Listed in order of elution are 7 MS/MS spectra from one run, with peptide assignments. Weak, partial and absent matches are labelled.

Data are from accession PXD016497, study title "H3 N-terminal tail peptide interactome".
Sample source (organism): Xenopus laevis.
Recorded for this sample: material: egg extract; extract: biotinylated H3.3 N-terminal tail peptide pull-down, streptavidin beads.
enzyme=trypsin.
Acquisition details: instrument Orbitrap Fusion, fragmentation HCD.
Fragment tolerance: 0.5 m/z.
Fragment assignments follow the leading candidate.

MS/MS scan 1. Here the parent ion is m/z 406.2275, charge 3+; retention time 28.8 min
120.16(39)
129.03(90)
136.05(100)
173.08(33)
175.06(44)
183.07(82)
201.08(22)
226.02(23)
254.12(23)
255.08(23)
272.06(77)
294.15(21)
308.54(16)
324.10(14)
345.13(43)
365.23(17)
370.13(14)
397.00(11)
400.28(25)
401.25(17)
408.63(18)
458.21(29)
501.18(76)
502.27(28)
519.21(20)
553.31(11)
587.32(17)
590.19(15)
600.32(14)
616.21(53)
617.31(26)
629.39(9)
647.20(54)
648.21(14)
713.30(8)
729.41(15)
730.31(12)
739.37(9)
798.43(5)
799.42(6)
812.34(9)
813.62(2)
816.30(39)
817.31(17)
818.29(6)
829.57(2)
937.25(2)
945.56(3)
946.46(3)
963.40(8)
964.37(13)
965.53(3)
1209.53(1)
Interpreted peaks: 175.06 (y1+ +R); 272.06 (y2+ +P); 501.18 (y4+ +TK); 616.21 (y5+ +D); 308.54 (y5++); 729.41 (y6+ +L); 365.23 (y6++); 816.30 (y7+ +S); 408.63 (y7++); 963.40 (y8+ +F); 254.12 (b3+ +AT(-18.01)V); 945.56 (b9+); 255.08 (y2-NH3+); 798.43 (y7-H2O+); 946.46 (y8-NH3+); 226.02 (a3+); 201.08 (b4++ or y3++); 120.16 (immonium F); 502.27 (y4+ isotope); 617.31 (y5+ isotope)
Candidates:
1) AT(-18.01)VFSLDTKPR: medium, 70%

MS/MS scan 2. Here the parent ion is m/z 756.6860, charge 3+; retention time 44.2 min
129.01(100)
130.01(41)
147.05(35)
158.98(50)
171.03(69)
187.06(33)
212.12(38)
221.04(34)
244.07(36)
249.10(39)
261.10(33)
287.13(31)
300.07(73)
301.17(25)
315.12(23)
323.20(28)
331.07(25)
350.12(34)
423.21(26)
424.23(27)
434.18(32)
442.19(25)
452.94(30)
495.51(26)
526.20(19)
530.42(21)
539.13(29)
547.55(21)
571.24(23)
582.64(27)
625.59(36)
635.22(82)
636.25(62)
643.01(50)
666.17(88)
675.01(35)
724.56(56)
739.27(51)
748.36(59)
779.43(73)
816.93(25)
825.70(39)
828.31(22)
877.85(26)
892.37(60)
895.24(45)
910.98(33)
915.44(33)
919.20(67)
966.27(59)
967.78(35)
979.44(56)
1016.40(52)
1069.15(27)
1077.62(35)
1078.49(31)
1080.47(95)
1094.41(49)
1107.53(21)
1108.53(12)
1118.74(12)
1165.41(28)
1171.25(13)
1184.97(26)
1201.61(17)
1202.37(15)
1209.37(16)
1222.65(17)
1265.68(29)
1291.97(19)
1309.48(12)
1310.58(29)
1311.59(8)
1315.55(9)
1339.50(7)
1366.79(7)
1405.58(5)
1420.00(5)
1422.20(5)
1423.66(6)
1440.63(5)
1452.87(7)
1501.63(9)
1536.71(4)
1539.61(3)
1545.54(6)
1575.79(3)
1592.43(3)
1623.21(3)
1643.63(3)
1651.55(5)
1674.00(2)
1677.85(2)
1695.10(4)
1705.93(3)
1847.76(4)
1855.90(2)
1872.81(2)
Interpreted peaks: 147.05 (y1+ +K); 261.10 (y2+ +N); 635.22 (y5+ +PYN); 1107.53 (y9+); 1222.65 (y10+ +D); 1309.48 (y11+ +S); 1536.71 (y13+ +NL); 825.70 (y14++ +N); 919.20 (y15++ +W); 1077.62 (y18++ +GEM); 171.03 (b2+ +LG); 300.07 (b3+ +E); 423.21 (b7++); 129.01 (y1-H2O+); 1405.58 (y12-NH3+); 828.31 (b7-NH3+); 816.93 (b14++ or y14-H2O++); 158.98 (immonium W); 1108.53 (y9+ isotope)
Candidates:
1) LGEMWNNLSDSEKQPYNNK selected as M+1: fairly high, 95%

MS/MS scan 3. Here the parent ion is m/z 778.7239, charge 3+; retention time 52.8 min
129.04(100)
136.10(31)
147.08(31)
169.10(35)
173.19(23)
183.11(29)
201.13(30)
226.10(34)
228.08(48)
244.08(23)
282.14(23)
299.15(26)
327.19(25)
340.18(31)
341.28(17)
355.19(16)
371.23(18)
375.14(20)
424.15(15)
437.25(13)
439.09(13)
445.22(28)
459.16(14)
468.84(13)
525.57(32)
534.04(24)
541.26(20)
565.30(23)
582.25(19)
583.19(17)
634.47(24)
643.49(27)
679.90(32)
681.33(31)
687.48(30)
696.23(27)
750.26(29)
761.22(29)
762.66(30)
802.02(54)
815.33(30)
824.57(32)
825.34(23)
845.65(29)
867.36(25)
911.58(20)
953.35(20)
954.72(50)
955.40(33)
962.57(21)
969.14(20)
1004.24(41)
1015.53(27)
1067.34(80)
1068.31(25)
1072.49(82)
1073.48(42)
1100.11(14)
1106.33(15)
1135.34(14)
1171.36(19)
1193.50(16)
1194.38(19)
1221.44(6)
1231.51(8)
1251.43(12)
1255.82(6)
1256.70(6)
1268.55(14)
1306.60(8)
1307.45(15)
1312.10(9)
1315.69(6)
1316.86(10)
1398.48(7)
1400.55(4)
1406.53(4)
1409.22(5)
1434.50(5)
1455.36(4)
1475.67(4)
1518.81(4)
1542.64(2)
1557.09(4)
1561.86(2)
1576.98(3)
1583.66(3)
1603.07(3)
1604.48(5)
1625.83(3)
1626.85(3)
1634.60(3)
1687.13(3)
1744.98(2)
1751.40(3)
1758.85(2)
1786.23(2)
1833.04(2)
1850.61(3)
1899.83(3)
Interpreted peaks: 147.08 (y1+ +K); 525.57 (y8++); 1193.50 (y10+ +GS); 1306.60 (y11+ +L); 1434.50 (y12+ +Q); 802.02 (y14++ +PA); 845.65 (y15++ +S); 954.72 (y17++ +SM); 1004.24 (y18++ +V); 129.04 (b2+ +AG); 228.08 (b3+ +V); 327.19 (b4+ +V); 299.15 (a4+)
Candidates:
1) AGVVVSMSPAQLGSTMHKEFEK selected as M+1: low, 55%

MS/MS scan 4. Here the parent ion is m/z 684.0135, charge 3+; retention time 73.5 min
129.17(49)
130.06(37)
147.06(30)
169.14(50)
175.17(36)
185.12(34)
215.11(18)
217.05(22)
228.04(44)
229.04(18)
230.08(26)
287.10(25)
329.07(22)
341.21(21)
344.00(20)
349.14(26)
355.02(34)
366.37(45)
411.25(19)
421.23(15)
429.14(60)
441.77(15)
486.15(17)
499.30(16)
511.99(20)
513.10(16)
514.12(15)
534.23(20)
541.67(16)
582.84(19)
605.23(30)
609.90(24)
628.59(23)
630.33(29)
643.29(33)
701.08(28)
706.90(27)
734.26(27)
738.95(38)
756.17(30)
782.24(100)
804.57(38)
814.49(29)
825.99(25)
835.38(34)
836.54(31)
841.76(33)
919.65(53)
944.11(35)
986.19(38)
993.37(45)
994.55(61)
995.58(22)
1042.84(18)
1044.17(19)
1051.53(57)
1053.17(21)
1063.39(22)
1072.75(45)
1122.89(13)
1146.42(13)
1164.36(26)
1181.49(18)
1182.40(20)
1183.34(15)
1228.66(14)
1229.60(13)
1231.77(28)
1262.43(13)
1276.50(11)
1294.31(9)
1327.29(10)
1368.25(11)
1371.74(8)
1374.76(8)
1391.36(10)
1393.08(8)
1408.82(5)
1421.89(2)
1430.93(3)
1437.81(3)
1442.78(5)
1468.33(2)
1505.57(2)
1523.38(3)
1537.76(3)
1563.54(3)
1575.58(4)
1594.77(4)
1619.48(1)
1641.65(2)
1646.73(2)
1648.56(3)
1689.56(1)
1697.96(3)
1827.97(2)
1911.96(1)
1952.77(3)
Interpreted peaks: no ion series assigned
Candidates: unassigned

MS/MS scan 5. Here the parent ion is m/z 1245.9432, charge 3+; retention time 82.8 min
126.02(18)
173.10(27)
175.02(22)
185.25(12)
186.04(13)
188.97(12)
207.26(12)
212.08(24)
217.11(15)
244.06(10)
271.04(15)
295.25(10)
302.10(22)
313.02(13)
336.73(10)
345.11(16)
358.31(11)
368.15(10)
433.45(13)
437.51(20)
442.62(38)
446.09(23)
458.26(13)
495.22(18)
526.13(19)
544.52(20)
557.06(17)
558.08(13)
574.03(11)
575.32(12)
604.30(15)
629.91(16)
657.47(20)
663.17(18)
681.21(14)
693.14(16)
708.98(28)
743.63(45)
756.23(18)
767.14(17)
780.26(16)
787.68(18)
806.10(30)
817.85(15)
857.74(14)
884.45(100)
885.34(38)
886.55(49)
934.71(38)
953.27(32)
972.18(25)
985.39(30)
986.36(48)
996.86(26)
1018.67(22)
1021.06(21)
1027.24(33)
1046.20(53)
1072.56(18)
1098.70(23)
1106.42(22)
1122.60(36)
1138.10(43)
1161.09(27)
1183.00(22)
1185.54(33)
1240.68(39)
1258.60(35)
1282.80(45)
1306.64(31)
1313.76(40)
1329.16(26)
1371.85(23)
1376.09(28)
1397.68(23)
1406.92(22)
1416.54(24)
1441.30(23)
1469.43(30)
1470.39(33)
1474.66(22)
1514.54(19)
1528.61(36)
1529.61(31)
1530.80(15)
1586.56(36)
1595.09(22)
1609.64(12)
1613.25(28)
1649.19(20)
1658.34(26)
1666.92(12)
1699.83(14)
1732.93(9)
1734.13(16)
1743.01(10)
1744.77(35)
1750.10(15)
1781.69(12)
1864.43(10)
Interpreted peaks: 175.02 (y1+ +R); 884.45 (y7+); 442.62 (y7++); 985.39 (y8+ +T); 1098.70 (y9+ +L); 1185.54 (y10+ +S); 1313.76 (y12+ +GA); 657.47 (y12++); 1528.61 (y14+ +NT); 1743.01 (y16+ +DV); 1666.92 (y30++); 302.10 (b3+ +GPF); 1416.54 (b13+); 708.98 (b13++); 996.86 (b18++); 1161.09 (b21++ +DVN); 1376.09 (b26++); 1474.66 (b28++ +TP); 1397.68 (y13-NH3+); 953.27 (b9-H2O+); 885.34 (y7+ isotope); 1529.61 (y14+ isotope)
Candidates:
1) GPFTTDSHQNFALSFQLTDVNTGASLTPHQTFVR selected as M+1: fairly high, 85%

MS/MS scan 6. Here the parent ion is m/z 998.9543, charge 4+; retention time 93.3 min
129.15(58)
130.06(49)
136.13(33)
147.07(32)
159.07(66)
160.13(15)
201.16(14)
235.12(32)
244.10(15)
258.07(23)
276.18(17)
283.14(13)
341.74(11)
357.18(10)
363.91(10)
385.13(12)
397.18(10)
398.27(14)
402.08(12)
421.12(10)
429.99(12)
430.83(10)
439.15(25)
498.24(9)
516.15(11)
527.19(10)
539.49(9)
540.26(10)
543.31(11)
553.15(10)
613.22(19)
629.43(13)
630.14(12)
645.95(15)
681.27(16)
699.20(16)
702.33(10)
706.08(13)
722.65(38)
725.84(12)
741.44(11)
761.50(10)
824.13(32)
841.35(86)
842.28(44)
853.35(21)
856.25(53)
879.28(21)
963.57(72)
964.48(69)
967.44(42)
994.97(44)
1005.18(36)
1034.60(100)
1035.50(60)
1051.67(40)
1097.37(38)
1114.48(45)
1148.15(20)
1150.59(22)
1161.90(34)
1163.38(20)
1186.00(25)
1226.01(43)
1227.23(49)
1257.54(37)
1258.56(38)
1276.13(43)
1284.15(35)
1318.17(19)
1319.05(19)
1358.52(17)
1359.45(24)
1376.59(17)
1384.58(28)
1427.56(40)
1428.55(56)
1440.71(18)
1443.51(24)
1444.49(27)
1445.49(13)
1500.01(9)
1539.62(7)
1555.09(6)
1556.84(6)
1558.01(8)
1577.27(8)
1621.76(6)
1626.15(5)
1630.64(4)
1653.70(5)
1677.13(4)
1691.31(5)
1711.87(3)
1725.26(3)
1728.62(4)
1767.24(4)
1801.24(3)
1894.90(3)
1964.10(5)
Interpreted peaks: 147.07 (y1+ +K); 276.18 (y2+ +E); 439.15 (y3+ +Y); 681.27 (y5+ +EL); 543.31 (y8++ +KFE); 1257.54 (y10+ +GD); 629.43 (y10++); 1443.51 (y11+ +W); 1034.60 (y17++); 761.50 (y19+++ +E(-18.01)C); 1258.56 (y21++ +PH); 1051.67 (y26+++); 385.13 (b3+ +RVE); 613.22 (b5+ +NN); 363.91 (b6++ +L); 841.35 (b7+ +D); 1114.48 (b9+ +WS); 1711.87 (b14+); 856.25 (b14++); 963.57 (b16++ +E(-18.01)C); 1161.90 (b20++); 1226.01 (b21++ +E); 1148.15 (b29+++); 258.07 (y2-H2O+); 1653.70 (y13-H2O+); 1556.84 (b13-H2O+); 1359.45 (b23-H2O++); 357.18 (a3+); 421.12 (b7++ or y3-H2O+); 1097.37 (b19++ or b9-NH3+); 136.13 (immonium Y); 159.07 (immonium W); 842.28 (b7+ isotope); 1444.49 (y11+ isotope)
Candidates:
1) RVENNLDWSLM(+15.99)CPHE(-18.01)CPGLEEVWGDKFEELYEK: low, 60%
2) RVENNLDWSLMCPH(+15.99)E(-18.01)CPGLEEVWGDKFEELYEK: very low, 10%
3) RVENNLDWSLMCP(+15.99)HE(-18.01)CPGLEEVWGDKFEELYEK: very low, 10%
Too few site-determining ions to place the modification firmly.

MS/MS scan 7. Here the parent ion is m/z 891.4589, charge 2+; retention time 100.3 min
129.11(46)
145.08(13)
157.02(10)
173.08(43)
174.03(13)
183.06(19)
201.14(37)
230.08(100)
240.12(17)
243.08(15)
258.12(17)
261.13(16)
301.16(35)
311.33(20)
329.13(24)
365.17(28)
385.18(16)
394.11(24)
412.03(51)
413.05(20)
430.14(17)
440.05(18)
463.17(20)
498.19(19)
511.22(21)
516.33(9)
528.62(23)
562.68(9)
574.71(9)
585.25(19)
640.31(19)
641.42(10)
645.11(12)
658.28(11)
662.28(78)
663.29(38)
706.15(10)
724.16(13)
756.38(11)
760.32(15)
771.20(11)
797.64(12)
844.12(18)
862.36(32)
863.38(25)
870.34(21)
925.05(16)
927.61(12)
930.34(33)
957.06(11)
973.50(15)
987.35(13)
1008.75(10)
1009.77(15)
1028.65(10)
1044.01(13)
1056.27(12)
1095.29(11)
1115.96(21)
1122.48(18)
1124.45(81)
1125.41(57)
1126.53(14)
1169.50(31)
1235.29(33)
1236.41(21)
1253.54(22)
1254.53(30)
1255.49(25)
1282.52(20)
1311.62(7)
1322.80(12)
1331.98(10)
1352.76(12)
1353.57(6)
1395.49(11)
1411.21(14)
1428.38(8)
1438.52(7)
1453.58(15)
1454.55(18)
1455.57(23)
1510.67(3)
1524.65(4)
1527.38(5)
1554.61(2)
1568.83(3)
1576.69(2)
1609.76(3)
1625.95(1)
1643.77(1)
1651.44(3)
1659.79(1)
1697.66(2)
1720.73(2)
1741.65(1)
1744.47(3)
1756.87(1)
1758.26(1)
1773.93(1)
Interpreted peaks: 365.17 (y3+ +FAK); 662.28 (y6+ +PSL); 1124.45 (y9+ +PFW(+31.99)); 562.68 (y9++); 1253.54 (y10+ +E); 1352.76 (y11+ +V); 1453.58 (y12+ +T); 1609.76 (y14+ +GV); 173.08 (b2+ +TA); 230.08 (b3+ +G); 329.13 (b4+ +V); 430.14 (b5+ +T); 658.28 (b7+ +VE); 129.11 (y1-H2O+); 862.36 (y7-H2O+); 412.03 (b5-H2O+); 511.22 (b6-H2O+); 640.31 (b7-H2O+); 145.08 (a2+); 301.16 (a4+); 413.05 (b5-H2O+ isotope); 641.42 (b7-H2O+ isotope); 663.29 (y6+ isotope); 1125.41 (y9+ isotope); 1353.57 (y11+ isotope)
Candidates:
1) TAGVTVEPFW(+31.99)PSLFAK: fairly high, 90%